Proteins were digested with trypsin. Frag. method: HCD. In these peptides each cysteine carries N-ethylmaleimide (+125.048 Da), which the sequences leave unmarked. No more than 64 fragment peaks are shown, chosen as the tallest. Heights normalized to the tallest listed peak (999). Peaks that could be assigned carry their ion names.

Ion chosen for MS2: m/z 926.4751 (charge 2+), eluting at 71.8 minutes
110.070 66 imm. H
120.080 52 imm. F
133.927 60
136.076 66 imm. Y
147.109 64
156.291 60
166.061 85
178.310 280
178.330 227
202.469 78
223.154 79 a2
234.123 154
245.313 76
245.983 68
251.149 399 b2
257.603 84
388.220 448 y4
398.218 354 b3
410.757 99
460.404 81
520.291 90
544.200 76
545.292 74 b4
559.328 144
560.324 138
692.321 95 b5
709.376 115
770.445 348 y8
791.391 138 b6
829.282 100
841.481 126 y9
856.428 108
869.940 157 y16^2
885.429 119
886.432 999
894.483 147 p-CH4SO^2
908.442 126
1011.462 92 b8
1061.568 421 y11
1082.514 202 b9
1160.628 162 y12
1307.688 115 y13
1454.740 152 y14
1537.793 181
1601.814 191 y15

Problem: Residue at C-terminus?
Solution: Lysine, symbol K.

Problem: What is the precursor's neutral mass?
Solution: Multiplying (m/z − 1.00728) by 2 gives a neutral mass of 1850.936 Da.

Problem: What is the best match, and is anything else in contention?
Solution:
1) LHFFM[Oxidation]VGYAPLTAPGSK: 99%